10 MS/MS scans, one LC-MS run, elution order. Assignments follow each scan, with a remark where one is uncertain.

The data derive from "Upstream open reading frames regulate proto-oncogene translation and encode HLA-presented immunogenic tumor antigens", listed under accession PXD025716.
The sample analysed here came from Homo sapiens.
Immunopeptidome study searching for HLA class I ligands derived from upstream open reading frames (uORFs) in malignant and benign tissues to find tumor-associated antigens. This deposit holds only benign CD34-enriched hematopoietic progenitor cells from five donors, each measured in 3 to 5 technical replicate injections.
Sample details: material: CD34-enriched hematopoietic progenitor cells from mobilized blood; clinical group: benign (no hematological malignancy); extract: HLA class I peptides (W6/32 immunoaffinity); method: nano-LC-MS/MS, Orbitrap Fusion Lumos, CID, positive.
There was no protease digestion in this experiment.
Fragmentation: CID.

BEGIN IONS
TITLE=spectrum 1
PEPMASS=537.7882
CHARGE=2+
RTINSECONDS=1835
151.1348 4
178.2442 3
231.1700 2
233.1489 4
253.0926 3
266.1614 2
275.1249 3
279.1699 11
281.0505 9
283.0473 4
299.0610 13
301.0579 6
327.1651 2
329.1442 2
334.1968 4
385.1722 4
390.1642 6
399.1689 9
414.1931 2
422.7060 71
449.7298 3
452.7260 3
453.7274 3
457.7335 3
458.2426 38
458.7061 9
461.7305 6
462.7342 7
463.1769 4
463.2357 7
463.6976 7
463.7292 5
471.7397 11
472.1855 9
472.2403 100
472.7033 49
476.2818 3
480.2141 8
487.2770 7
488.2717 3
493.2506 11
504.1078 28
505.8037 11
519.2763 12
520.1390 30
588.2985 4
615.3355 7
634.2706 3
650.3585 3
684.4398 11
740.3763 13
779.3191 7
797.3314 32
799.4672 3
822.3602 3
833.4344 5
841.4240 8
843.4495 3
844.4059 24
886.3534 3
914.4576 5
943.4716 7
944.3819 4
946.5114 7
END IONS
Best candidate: HHVLQNDVL (almost certain)
Annotation: 231.1700 = y2 | 275.1249 = b2 | 329.1442 = internal NDV | 414.1931 = b7-NH3++ | 422.7060 = b7++ | 463.2357 = b8-H2O++ | 463.7292 = b8-NH3++ | 472.2403 = b8++ | 487.2770 = b4 | 588.2985 = y5 | 615.3355 = b5 | 844.4059 = b7 | 943.4716 = b8

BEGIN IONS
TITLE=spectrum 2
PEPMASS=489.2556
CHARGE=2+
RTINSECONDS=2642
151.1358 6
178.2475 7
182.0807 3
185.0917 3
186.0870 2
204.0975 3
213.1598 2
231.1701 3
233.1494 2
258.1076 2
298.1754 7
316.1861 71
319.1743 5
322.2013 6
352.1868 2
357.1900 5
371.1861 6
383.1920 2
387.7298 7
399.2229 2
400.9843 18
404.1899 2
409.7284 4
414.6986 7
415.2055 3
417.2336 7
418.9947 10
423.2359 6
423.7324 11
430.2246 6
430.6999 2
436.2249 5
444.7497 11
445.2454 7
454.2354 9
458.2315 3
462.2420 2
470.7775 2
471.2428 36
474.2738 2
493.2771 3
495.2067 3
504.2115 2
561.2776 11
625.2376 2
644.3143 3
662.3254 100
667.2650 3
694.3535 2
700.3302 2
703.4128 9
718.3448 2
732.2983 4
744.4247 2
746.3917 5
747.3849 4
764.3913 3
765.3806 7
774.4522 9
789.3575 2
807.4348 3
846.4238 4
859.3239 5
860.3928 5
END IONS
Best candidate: ARDFATPSL (highly likely)
Annotation: 185.0917 = internal PS | 298.1754 = y3-H2O | 316.1861 = y3 | 371.1861 = b7-H2O++ | 399.2229 = y4-H2O | 414.6986 = b8-H2O++ | 417.2336 = y4 | 561.2776 = b5 | 644.3143 = b6-H2O | 662.3254 = b6

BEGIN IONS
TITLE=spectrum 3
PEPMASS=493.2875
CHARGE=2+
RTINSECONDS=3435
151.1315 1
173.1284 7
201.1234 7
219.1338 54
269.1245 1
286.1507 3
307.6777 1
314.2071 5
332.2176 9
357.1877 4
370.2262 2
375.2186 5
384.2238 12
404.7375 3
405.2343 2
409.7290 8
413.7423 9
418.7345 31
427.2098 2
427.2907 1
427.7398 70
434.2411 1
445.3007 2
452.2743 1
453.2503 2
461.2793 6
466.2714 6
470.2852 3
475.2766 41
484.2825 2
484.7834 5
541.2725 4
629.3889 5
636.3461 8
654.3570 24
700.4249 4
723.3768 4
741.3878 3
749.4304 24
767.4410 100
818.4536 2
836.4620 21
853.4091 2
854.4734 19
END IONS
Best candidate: no reliable match

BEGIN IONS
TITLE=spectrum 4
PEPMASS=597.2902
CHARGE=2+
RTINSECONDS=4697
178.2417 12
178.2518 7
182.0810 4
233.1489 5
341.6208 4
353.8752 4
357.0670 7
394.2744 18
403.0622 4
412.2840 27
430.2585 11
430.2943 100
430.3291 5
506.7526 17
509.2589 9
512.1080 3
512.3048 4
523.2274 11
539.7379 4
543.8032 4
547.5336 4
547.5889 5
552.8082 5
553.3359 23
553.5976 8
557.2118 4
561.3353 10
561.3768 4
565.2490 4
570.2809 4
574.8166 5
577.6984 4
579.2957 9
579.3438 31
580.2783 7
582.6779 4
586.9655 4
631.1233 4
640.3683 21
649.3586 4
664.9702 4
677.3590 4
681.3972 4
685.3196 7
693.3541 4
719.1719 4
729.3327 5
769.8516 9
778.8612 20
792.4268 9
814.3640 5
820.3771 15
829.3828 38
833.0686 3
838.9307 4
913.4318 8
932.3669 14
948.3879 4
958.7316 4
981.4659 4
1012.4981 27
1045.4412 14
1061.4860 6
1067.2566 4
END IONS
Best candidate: FPPDDIEVVY (highly likely)
Annotation: 182.0810 = y1 | 509.2589 = y4 | 685.3196 = b6 | 814.3640 = b7 | 913.4318 = b8 | 1012.4981 = b9
Probable second peptide in the scan: GLLVEQPPLAGV, 2+, precursor 596.85. Ions: 512.3048 = b5 | 553.3359 = y6 | 640.3683 = b6 | 681.3972 = y7

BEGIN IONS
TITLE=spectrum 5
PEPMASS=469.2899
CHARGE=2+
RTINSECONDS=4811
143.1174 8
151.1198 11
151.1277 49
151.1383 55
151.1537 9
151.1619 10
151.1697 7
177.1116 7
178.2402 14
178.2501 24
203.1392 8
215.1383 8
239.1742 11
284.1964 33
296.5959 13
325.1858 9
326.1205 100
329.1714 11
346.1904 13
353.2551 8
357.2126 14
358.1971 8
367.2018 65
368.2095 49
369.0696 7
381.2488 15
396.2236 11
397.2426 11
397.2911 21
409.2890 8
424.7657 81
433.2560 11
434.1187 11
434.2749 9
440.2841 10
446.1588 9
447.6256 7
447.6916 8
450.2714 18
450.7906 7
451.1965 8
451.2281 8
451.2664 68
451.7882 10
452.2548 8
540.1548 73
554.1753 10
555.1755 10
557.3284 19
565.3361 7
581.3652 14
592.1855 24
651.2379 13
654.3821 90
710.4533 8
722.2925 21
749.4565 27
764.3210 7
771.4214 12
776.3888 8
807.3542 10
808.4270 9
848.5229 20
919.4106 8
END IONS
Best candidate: GLLPSPLAVA (highly likely)
Annotation: 143.1174 = a2 | 284.1964 = b3 | 353.2551 = a4 | 381.2488 = b4 | 450.2714 = b5-H2O | 557.3284 = y6 | 565.3361 = b6 | 654.3821 = y7 | 749.4565 = b8 | 848.5229 = b9

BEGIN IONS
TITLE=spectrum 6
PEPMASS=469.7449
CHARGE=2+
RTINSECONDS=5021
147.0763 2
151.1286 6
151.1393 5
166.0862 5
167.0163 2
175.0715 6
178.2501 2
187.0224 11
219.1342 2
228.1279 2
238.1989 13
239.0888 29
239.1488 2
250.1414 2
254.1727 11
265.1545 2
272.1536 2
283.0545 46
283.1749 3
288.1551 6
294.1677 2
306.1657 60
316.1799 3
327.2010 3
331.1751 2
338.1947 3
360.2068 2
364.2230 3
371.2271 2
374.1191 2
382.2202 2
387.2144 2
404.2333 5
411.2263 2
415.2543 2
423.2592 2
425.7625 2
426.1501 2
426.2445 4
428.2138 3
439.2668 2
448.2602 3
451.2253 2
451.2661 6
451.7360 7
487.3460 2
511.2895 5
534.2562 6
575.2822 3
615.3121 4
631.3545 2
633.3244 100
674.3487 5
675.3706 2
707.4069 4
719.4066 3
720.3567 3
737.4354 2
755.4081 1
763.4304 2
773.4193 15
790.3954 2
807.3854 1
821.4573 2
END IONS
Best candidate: SLFDAVSSL (about even); or VASEFVSSL (less likely); or GFLSEVSSL (less likely)
Different peptides fit this precursor.
Annotation (first sequence): 147.0763 = internal SS-CO | 175.0715 = internal SS | 219.1342 = y2 | 288.1551 = y3-H2O | 306.1657 = y3 | 534.2562 = b5 | 615.3121 = b6-H2O | 633.3244 = b6 | 720.3567 = b7 | 807.3854 = b8

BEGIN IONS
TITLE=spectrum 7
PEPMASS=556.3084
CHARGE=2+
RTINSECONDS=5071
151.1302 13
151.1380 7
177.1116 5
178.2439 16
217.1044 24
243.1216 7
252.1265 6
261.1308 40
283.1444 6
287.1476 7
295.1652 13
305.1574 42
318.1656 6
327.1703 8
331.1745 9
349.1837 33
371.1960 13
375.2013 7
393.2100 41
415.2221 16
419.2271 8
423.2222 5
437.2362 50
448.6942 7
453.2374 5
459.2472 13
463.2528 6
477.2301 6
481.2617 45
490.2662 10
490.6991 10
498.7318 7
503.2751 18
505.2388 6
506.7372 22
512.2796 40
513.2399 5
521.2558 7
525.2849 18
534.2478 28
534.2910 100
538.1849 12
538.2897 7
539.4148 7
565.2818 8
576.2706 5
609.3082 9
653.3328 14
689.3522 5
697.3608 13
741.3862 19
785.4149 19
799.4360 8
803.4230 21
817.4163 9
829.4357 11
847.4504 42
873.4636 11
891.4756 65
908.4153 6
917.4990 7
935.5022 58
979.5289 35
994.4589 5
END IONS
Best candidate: none found

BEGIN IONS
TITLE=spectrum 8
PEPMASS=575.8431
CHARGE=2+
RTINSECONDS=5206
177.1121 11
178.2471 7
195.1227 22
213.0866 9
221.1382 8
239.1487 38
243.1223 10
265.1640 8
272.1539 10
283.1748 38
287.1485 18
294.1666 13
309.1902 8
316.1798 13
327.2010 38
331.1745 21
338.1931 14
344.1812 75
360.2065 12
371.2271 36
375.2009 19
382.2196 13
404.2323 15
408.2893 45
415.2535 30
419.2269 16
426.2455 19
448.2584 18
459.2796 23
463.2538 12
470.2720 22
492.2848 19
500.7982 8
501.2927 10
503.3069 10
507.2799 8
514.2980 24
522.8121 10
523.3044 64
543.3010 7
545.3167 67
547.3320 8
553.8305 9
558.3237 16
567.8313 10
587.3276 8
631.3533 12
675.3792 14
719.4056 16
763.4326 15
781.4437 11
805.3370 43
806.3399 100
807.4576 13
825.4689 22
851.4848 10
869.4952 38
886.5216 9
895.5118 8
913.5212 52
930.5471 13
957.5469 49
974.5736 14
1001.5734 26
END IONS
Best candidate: no peptide assigned

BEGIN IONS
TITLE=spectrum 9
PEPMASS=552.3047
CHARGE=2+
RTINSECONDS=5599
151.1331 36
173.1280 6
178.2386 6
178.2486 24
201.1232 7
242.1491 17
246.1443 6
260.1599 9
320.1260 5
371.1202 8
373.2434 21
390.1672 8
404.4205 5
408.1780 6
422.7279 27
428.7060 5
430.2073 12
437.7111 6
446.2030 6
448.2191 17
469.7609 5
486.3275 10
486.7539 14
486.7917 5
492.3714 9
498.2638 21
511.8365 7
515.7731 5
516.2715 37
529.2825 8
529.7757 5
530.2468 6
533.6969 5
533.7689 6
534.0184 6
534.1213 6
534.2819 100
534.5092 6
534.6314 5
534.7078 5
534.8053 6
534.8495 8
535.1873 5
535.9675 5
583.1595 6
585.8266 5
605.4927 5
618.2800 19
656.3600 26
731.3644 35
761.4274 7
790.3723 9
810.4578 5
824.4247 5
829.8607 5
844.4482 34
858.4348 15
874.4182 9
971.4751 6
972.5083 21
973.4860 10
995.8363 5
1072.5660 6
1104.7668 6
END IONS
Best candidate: not identified

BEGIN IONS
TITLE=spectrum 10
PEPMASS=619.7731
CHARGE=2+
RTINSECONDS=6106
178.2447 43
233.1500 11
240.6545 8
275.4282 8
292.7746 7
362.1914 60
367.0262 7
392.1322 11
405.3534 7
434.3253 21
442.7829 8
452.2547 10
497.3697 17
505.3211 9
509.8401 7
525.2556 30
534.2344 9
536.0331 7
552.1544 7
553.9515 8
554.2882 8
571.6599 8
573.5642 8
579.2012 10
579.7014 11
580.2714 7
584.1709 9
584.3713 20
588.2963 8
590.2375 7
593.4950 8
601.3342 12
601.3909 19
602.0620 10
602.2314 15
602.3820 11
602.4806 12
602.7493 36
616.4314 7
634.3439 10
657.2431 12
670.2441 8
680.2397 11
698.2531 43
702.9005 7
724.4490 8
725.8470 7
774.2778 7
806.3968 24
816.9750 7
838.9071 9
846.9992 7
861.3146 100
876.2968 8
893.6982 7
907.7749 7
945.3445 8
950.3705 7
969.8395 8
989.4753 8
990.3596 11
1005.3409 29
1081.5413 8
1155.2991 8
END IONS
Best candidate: none found